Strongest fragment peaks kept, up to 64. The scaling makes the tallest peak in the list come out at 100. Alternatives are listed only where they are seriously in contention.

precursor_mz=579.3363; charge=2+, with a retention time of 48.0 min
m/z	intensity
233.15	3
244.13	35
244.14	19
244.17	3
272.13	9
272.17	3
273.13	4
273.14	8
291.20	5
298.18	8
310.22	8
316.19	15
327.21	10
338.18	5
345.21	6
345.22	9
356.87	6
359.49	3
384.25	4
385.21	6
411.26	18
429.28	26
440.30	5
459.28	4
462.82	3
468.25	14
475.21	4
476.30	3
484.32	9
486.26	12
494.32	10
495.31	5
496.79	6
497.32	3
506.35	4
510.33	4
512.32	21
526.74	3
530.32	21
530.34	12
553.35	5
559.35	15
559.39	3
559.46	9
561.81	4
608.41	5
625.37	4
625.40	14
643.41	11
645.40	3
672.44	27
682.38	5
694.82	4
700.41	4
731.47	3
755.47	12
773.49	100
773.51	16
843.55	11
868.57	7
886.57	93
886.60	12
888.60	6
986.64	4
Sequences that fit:
- (cam)-DVLTITLTPK	less likely
- D(cam)VLTITLTPK	less likely
Localization is not certain.
Neutral mass: 1156.658 Da
Annotated peaks (top candidate): {"244.13": "a2", "244.17": "y2", "272.13": "b2", "316.19": "TIT internal", "327.21": "y3-H2O", "345.21": "y3", "385.21": "b3", "429.28": "LTIT internal", "440.30": "y4-H2O", "468.25": "b4-H2O", "484.32": "y9-H2O^2", "486.26": "b4", "559.35": "y5", "672.44": "y6", "682.38": "b6-H2O", "700.41": "b6", "755.47": "y7-H2O", "773.49": "y7", "868.57": "y8-H2O", "886.57": "y8"}

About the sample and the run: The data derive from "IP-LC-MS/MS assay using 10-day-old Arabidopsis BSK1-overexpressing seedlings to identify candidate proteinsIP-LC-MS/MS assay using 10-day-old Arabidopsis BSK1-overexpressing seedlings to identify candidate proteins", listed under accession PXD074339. Organism: Arabidopsis thaliana. The sample: material: seedlings; time: 10 days; extract: anti-GFP immunoprecipitation. Proteolysis: trypsin. Spectra were recorded on timsTOF Pro using CID fragmentation.